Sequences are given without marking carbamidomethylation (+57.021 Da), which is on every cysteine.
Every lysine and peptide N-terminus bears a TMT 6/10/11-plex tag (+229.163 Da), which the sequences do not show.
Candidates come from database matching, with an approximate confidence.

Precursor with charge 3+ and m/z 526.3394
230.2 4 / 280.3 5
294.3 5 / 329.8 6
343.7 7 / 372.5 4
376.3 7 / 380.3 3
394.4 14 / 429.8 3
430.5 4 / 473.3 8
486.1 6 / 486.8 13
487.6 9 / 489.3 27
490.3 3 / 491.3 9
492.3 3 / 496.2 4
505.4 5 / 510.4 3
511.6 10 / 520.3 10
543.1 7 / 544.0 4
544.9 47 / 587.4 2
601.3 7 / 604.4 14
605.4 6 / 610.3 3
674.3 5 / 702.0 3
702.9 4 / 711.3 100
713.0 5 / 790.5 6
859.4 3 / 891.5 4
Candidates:
* KVTWDLK, 99%
Molecular formula: C66[13C]12H128N13[15N]3O17
Mass error: +0.4 ppm
Protein match: Cwf18 pre-mRNA splicing factor (PAPYR_4573, A0ABQ8UQ91)
Residues: 69-75
Species: Paratrimastix pyriformis
Precursor neutral mass: 1575.996 Da
Interpreted peaks: 376.3 -> y1, 394.4 -> b3²⁺, 486.8 -> y6-H2O²⁺, 487.6 -> b4²⁺, 489.3 -> y2, 490.3 -> y2+i, 520.3 -> precursor-H2O³⁺, 544.9 -> b5²⁺, 604.4 -> y3, 605.4 -> y3+i, 790.5 -> y4, 891.5 -> y5

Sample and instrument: The biological material was derived from Paratrimastix pyriformis. Conditions of this sample: material: cells; tmt channels: differential centrifugation subcellular fractions (LOPIT). Protease: trypsin. Spectra were acquired by CID fragmentation; the instrument was Orbitrap Fusion. Fragment m/z values are accurate only to about 0.5.